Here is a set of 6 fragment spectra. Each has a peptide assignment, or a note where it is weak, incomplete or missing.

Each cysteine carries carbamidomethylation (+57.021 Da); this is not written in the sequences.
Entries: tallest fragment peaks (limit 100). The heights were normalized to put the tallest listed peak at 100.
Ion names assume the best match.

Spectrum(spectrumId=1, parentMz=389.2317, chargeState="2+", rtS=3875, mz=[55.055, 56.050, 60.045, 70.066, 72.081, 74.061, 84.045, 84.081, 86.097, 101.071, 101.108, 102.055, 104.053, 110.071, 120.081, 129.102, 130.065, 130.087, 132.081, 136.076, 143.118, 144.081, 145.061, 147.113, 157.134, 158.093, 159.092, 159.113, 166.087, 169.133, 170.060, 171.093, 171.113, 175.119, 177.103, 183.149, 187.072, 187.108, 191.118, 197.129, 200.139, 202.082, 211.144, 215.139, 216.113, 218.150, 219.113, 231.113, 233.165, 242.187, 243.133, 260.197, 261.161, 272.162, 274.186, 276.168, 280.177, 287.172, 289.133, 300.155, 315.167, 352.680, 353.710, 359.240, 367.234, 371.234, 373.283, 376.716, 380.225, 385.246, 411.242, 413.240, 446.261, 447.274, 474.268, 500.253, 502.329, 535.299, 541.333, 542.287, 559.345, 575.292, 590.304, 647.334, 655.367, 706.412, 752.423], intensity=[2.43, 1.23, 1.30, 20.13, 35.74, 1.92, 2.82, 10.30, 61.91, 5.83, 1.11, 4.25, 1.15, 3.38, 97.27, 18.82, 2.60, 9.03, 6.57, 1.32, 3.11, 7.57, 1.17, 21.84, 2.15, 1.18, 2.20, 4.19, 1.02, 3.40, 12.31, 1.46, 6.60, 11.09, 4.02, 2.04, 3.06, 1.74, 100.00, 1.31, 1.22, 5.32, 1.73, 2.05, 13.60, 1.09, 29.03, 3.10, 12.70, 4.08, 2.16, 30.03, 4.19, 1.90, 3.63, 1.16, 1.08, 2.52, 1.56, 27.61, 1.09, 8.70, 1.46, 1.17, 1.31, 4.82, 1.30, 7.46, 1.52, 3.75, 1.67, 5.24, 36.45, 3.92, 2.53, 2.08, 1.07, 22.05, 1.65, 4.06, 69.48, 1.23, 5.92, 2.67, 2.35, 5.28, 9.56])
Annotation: 147.113 -> y1, 260.197 -> y2, 446.261 -> y4, 559.345 -> y5, 280.177 -> y5(2+), 706.412 -> y6, 353.710 -> y6(2+), 219.113 -> b2, 129.102 -> y1-H2O, 130.087 -> y1-NH3, 242.187 -> y2-H2O, 541.333 -> y5-H2O, 500.253 -> b5-H2O, 191.118 -> a2, 380.225 -> precursor-H2O(2+), 143.118 -> int LG-CO, 171.113 -> int LG, 187.072 -> int GE, 215.139 -> int EL-CO, 233.165 -> int FL-CO, 243.133 -> int EL, 261.161 -> int FL, 300.155 -> int LGE, 413.240 -> int LGEL, 84.045 -> imm(E-H2O), 84.081 -> imm(K-NH3), 86.097 -> imm(L/I), 101.108 -> imm(K), 102.055 -> imm(E), 120.081 -> imm(F)
Leading candidate: AFLGELK
Confidence: moderate, 80%
Other candidates: none
Precursor neutral mass: 776.449 Da

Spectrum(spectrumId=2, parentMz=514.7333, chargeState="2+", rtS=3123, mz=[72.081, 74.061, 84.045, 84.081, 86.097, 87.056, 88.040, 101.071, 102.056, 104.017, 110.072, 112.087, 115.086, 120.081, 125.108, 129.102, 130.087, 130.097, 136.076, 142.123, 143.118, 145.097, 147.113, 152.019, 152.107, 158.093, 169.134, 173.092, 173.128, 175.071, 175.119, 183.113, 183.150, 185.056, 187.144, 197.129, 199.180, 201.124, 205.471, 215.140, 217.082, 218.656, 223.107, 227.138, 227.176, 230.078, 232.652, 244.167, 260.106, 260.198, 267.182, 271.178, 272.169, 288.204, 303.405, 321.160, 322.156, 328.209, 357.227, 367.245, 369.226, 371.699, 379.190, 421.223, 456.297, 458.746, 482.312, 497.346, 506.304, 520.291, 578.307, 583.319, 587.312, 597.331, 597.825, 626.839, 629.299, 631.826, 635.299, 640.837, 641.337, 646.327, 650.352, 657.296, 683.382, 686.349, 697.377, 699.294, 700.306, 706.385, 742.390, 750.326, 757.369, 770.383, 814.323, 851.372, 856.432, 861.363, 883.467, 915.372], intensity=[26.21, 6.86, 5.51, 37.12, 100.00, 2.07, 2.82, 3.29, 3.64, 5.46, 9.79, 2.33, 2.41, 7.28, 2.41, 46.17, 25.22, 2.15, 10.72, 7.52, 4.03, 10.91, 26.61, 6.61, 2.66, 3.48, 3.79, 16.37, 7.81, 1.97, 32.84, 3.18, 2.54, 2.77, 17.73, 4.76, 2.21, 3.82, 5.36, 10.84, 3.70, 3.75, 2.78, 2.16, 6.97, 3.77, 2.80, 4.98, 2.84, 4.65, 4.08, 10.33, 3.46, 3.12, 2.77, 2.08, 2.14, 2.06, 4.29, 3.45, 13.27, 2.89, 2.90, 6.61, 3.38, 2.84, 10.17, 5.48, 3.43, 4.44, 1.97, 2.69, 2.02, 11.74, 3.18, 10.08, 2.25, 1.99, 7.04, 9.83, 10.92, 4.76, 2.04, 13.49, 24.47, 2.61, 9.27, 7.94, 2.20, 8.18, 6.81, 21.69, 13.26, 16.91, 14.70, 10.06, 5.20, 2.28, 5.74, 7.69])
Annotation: none
Leading candidate: no reliable match
Precursor neutral mass: 1027.452 Da

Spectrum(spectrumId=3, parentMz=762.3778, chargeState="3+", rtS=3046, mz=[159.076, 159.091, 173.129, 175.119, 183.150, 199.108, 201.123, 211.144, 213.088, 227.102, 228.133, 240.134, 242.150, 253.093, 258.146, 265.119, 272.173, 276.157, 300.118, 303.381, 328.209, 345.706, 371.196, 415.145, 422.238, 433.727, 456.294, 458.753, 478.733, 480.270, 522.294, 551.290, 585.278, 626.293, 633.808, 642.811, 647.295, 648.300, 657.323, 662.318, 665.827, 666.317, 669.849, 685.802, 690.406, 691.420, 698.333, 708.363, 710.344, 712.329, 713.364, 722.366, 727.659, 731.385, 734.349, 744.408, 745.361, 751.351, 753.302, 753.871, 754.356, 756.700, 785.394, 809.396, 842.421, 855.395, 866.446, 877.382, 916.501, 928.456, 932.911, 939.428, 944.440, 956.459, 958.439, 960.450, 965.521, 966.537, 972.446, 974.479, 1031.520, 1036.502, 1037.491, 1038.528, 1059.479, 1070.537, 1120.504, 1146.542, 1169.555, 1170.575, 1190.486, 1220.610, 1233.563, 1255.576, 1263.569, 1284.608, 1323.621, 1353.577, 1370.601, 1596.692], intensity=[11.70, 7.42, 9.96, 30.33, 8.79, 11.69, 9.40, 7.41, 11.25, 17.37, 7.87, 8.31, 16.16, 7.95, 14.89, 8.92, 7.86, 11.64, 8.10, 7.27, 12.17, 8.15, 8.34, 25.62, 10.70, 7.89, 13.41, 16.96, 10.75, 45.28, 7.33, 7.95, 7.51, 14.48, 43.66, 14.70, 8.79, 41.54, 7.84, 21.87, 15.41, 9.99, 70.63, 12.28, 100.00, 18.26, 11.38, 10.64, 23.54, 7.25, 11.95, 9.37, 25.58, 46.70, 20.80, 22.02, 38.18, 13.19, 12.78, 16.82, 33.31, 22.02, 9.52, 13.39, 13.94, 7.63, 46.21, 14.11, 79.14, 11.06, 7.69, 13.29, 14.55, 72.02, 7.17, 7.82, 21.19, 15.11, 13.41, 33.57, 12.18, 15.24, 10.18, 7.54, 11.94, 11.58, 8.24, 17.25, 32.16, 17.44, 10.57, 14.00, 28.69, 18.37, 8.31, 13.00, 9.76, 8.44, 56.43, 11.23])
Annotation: none
Leading candidate: unknown
Precursor neutral mass: 2284.112 Da

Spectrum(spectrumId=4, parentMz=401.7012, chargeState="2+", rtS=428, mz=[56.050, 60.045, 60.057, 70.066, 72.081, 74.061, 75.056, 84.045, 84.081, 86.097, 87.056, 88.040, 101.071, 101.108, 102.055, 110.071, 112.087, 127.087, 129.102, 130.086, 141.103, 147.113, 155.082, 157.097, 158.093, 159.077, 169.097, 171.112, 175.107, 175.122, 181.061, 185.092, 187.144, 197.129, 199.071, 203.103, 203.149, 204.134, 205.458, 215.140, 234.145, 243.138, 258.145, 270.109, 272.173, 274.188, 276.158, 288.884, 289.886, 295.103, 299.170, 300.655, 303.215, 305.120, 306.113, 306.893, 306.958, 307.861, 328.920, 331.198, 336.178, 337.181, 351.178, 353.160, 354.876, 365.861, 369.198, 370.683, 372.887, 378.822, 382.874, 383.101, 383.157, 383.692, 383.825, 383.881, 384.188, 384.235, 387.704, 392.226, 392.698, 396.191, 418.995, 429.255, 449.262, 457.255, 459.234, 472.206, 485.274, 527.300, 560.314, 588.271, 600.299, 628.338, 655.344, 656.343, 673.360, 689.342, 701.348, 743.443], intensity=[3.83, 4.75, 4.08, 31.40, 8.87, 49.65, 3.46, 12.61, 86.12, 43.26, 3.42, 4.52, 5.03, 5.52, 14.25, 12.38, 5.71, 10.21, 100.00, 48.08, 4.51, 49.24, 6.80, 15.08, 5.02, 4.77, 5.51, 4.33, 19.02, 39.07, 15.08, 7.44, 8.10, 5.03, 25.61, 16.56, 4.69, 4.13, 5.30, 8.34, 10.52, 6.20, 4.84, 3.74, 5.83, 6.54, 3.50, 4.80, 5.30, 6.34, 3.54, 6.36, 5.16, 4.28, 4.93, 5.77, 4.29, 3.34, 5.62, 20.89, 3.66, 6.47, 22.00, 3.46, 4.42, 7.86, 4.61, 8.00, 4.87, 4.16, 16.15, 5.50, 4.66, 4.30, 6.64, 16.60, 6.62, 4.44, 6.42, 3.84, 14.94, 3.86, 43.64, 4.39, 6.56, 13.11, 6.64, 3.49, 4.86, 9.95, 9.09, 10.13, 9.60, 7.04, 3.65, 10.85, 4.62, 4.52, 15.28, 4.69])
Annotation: none
Leading candidate: no reliable match
Precursor neutral mass: 801.388 Da

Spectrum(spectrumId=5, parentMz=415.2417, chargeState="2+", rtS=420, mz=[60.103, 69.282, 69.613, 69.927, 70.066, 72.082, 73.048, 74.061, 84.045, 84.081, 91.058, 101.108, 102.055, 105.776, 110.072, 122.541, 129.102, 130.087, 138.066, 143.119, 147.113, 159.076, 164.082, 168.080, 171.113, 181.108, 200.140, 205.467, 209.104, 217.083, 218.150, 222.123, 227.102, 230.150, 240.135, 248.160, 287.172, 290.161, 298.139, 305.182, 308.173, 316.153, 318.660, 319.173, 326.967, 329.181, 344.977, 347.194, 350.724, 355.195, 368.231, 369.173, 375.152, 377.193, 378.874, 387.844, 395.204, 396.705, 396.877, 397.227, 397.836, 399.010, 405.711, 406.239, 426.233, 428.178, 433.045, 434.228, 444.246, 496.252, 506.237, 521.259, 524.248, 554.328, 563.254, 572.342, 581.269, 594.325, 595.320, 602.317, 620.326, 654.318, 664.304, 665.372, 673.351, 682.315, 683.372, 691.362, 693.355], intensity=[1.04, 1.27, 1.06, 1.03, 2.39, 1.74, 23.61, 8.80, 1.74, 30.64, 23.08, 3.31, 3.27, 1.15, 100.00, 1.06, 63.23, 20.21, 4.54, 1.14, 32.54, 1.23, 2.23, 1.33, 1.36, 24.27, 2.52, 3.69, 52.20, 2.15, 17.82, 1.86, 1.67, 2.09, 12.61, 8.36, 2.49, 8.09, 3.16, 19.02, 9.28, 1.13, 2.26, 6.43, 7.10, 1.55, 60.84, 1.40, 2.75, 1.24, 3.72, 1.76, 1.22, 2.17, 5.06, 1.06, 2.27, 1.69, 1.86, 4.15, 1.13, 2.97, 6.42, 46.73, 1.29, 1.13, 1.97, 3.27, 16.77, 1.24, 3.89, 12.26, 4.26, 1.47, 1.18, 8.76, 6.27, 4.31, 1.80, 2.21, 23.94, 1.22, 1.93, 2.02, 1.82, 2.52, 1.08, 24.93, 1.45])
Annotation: 147.113 -> y1, 218.150 -> y2, 347.194 -> y3, 444.246 -> y4, 572.342 -> y5, 350.724 -> y6(2+), 683.372 -> b6, 129.102 -> y1-H2O, 130.087 -> y1-NH3, 200.140 -> y2-H2O, 329.181 -> y3-H2O, 426.233 -> y4-H2O, 554.328 -> y5-H2O, 240.135 -> b2-H2O, 368.231 -> b3-H2O, 594.325 -> b5-H2O, 102.055 -> a1, 230.150 -> a2, 406.239 -> precursor-H2O(2+), 298.139 -> int PEA, 70.066 -> imm(P), 84.045 -> imm(E-H2O), 84.081 -> imm(K-NH3), 101.108 -> imm(K)
Leading candidate: EKKPEAK
Confidence: strong, 90%
Other candidates: none
Modified residues: none
Calculated mass: 828.4705 Da
Explained intensity: 35%
Precursor neutral mass: 828.469 Da

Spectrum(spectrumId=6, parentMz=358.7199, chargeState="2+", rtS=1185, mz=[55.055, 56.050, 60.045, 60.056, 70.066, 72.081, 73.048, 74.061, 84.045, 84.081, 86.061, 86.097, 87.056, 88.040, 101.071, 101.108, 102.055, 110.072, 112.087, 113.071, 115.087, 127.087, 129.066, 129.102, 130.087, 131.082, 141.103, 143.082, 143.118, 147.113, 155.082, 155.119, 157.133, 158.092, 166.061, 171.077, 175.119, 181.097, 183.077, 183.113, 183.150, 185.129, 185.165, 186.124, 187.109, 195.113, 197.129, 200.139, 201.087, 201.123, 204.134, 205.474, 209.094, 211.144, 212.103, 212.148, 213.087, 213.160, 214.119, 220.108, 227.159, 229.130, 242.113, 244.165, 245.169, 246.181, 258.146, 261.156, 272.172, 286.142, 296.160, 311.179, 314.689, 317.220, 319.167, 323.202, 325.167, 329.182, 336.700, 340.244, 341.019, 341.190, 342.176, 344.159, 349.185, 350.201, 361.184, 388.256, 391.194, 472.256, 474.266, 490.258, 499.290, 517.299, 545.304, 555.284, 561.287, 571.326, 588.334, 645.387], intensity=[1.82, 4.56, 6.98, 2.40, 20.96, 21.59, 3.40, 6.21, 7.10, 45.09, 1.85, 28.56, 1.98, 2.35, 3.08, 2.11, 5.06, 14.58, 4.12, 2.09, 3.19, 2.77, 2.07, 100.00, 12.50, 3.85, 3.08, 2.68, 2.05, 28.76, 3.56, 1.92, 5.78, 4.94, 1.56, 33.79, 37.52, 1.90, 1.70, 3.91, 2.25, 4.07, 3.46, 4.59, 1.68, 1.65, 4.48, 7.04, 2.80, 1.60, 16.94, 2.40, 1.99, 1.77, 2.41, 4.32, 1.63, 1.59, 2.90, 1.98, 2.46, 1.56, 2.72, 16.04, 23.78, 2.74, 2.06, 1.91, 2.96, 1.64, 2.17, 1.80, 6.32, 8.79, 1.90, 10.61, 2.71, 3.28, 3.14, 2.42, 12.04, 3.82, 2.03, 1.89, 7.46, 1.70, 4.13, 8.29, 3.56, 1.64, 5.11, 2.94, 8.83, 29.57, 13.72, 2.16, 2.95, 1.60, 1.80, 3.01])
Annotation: 147.113 -> y1, 204.134 -> y2, 317.220 -> y3, 388.256 -> y4, 517.299 -> y5, 645.387 -> y6, 323.202 -> y6(2+), 200.139 -> b2, 329.182 -> b3, 129.102 -> y1-H2O, 130.087 -> y1-NH3, 186.124 -> y2-H2O, 187.109 -> y2-NH3, 499.290 -> y5-H2O, 314.689 -> y6-NH3(2+), 183.113 -> b2-NH3, 350.201 -> precursor-NH3(2+), 84.045 -> imm(E-H2O), 84.081 -> imm(K-NH3), 86.097 -> imm(L/I), 101.108 -> imm(K), 102.055 -> imm(E)
Leading candidate: AKEALGK
Confidence: strong, 90%
Other candidates: none
Modified residues: none
Calculated mass: 715.4228 Da
Explained intensity: 47%
Precursor neutral mass: 715.425 Da

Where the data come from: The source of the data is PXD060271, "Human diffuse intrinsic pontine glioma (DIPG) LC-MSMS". The sample originates from Homo sapiens. The sample: material: cells; extract: anti-Flag immunoprecipitation. Proteins were subjected to digestion with trypsin. Instrument and fragmentation method: Q Exactive HF, HCD.